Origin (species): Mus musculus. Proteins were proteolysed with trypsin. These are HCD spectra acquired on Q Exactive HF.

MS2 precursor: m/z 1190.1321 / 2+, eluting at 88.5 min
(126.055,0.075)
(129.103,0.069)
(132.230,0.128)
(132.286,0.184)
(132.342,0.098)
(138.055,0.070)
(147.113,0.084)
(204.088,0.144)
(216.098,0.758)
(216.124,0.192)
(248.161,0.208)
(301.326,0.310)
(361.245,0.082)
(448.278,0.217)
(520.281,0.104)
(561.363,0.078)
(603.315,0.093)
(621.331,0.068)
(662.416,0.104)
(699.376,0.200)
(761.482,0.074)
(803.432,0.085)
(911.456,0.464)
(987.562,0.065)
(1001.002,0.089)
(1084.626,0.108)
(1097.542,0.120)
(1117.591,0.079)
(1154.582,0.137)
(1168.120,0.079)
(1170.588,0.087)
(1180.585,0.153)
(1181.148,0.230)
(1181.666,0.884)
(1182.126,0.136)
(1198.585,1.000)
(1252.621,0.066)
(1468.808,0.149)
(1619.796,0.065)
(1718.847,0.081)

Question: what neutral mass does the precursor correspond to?
Evaluating 2 × (m/z − 1.00728) gives 2378.250 Da.

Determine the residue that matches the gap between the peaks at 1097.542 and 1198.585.
For a gap of 101.043, the match is threonine (T), with residue mass 101.048.

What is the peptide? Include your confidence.
#1 VREVSQPDWTPPPEVTLSLTK (0.99)

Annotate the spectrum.
129.103 (y1-H2O), 147.113 (y1), 216.098 (SQ internal), 248.161 (y2), 361.245 (y3), 448.278 (y4), 520.281 (PPPEV internal), 561.363 (y5), 662.416 (y6), 699.376 (b6), 761.482 (y7), 911.456 (b8), 987.562 (y9), 1001.002 (b18-H2O(2+)), 1084.626 (y10), 1097.542 (b9), 1170.588 (a10), 1180.585 (b10-H2O), 1181.148 (p-H2O(2+)), 1181.666 (y11), 1198.585 (b10), 1468.808 (y13)

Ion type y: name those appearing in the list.
y1, y2, y3, y4, y5, y6, y7, y9, y10, y11 and y13.

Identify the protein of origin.
Protein disulfide-isomerase A4 (Pdia4, P08003), residues 157 to 177.

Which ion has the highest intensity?
The m/z 1198.585 peak is b10, meaning the first 10 residues (VREVSQPDWT), charge 1+.

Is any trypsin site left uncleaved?
1, on the C-terminal side of R2.